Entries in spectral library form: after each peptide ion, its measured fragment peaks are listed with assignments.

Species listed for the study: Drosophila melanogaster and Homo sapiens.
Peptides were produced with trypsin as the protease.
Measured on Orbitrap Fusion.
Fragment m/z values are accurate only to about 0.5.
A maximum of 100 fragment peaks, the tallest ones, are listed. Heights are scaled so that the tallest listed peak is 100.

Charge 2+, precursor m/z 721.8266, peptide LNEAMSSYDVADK
{129.09, 14} <y(1)-H2O>
{130.22, 8}
{136.07, 20} <Imm-Y>
{147.06, 13} <y(1)>
{159.12, 5}
{173.04, 4}
{175.08, 6}
{183.11, 20}
{185.03, 4}
{187.11, 8}
{200.16, 15} <a(2)>
{201.11, 10}
{211.10, 27} <b(2)-NH3>
{215.13, 4}
{216.13, 7}
{226.08, 10}
{228.12, 68} <b(2)>
{229.14, 6}
{244.05, 26} <y(2)-H2O>
{262.07, 15} <y(2)>
{272.16, 6}
{297.09, 10}
{298.10, 7}
{312.13, 7}
{314.11, 5}
{315.09, 28} <y(3)-H2O>
{329.05, 5} <a(3)>
{332.04, 5}
{333.12, 30} <y(3)>
{339.11, 6} <b(3)-H2O>
{340.09, 21} <b(3)-NH3>
{341.11, 5}
{343.04, 5}
{357.12, 40} <b(3)>
{365.12, 6}
{366.06, 11}
{383.13, 29}
{384.14, 6}
{393.10, 5}
{395.11, 5}
{401.09, 6}
{410.14, 5} <b(4)-H2O>
{411.13, 25} <b(4)-NH3>
{428.15, 23} <b(4)>
{429.09, 8} <b(4) isotope>
{432.17, 22} <y(4)>
{433.13, 6} <y(4) isotope>
{446.03, 8}
{452.26, 4}
{453.13, 10}
{466.19, 7}
{470.00, 7}
{480.14, 7}
{483.15, 7}
{488.14, 6}
{511.95, 5}
{514.29, 5}
{522.30, 4}
{524.20, 4}
{536.26, 5}
{547.21, 11} <y(5)>
{548.16, 4} <y(5) isotope>
{559.22, 6} <b(5)>
{584.19, 5}
{590.30, 6}
{604.03, 4}
{604.99, 5}
{608.29, 5} <y(11)^2+>
{613.16, 9}
{619.34, 4}
{626.17, 9}
{627.25, 6}
{628.12, 5}
{630.78, 4}
{647.24, 5}
{655.13, 6}
{664.79, 8}
{673.29, 6}
{683.99, 5}
{691.13, 4}
{710.26, 18} <y(6)>
{711.16, 7} <y(6) isotope>
{713.00, 15} <prec-H2O^2+>
{714.02, 15}
{754.24, 7}
{784.23, 8}
{797.23, 32} <y(7)>
{798.26, 9} <y(7) isotope>
{827.29, 5}
{854.24, 4}
{884.25, 100} <y(8)>
{885.26, 34} <y(8) isotope>
{997.36, 4} <y(9)-H2O>
{1015.32, 76} <y(9)>
{1016.35, 23} <y(9) isotope>
{1086.30, 49} <y(10)>
{1087.34, 21} <y(10) isotope>
{1197.48, 5} <y(11)-H2O>
{1215.42, 21} <y(11)>
{1216.33, 15} <y(11) isotope>
ID confidence: 99%

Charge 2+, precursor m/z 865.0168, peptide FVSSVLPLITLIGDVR
{120.01, 31}
{129.11, 9}
{136.00, 15}
{175.21, 12}
{183.19, 10}
{185.07, 9}
{187.05, 9}
{201.04, 9}
{211.20, 14}
{213.18, 13}
{215.04, 9}
{219.14, 15} <a(2)>
{227.08, 9}
{235.13, 7}
{243.18, 7}
{245.05, 10}
{247.01, 11} <b(2)>
{256.08, 13} <y(2)-H2O>
{274.15, 32} <y(2)>
{280.07, 13}
{284.13, 8}
{299.17, 10}
{328.11, 13}
{334.12, 12} <b(3)>
{339.13, 7}
{342.29, 7}
{355.06, 9}
{382.18, 9}
{384.97, 8}
{393.18, 7} <a(4)>
{398.97, 7}
{403.08, 13} <b(4)-H2O>
{411.13, 9}
{416.99, 7}
{429.01, 7} <y(4)-NH3>
{430.23, 7}
{433.28, 7}
{442.87, 16}
{449.89, 7}
{457.31, 9}
{458.27, 8}
{459.17, 12}
{464.34, 7}
{484.25, 9}
{487.18, 9}
{492.23, 9} <a(5)>
{499.28, 9}
{502.19, 22} <b(5)-H2O>
{516.25, 7}
{520.20, 10} <b(5)>
{534.27, 15}
{535.34, 14}
{542.11, 9}
{548.83, 9} <y(10)^2+>
{557.90, 8}
{559.05, 9} <y(5)>
{562.06, 9}
{635.26, 8}
{650.79, 8}
{656.16, 8}
{659.21, 8}
{665.04, 8}
{684.05, 8}
{690.94, 8}
{697.05, 9}
{711.41, 12}
{718.39, 9}
{720.13, 10}
{773.27, 26} <y(7)>
{774.76, 9}
{801.15, 7}
{802.14, 10}
{804.90, 9}
{817.23, 8}
{830.17, 9}
{832.61, 10}
{840.94, 9}
{845.23, 7}
{868.15, 8}
{886.30, 12} <y(8)>
{888.02, 7}
{898.32, 7}
{901.29, 9}
{916.14, 7}
{917.40, 7}
{958.38, 12}
{959.16, 8}
{983.33, 10}
{984.51, 12}
{987.92, 7}
{1007.79, 8}
{1029.45, 7} <a(10)>
{1049.38, 7}
{1057.38, 8} <b(10)>
{1096.54, 100} <y(10)>
{1097.48, 56} <y(10) isotope>
{1104.31, 9}
{1209.61, 21} <y(11)>
{1210.59, 11} <y(11) isotope>
{1217.50, 12}
ID confidence: 99%